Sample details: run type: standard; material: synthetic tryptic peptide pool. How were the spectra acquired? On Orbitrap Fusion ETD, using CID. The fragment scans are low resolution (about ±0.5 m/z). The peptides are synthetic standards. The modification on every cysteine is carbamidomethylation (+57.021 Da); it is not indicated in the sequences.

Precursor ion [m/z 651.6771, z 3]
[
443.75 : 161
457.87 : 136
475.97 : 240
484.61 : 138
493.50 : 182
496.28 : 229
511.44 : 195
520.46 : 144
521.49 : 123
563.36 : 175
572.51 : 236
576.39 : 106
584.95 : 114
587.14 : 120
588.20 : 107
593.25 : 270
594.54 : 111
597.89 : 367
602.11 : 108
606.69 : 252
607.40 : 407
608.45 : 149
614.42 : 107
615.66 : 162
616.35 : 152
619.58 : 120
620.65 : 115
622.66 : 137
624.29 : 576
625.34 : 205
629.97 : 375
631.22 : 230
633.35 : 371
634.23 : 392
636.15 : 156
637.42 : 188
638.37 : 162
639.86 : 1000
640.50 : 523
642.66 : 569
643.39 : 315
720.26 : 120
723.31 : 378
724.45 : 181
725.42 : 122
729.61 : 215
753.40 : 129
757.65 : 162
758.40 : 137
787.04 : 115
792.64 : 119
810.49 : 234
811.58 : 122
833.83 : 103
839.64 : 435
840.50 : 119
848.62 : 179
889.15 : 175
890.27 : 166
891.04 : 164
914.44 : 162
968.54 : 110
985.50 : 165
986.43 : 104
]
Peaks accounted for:
y(4): 496.28
y(5) +Q: 624.29
y(6) +V: 723.31
y(7) +S: 810.49
y(9) +GT: 968.54
y(10) 2+ +A: 520.46
y(16) 2+: 848.62
b(9): 914.44
b(9) 2+: 457.87
b(10) +A: 985.50
b(10) 2+: 493.50
b(12) 2+ +GT: 572.51
b(15) 2+ +SVQ: 729.61
b(6) or b(12)-H2O 2+: 563.36
y(5) iso1: 625.34
y(6) iso1: 724.45
y(7) iso1: 811.58
b(10) iso1: 986.43
Possible sequences:
1) ASVYAAHTLAGTSVQNILH [0.99]
Monoisotopic mass: 1952.0116 Da | Precursor error: -1.1 ppm | Backbone bonds with an ion: 7 of 18 | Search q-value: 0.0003 | Precursor neutral mass: 1952.009 Da | Peptide ends: one end was not made by the enzyme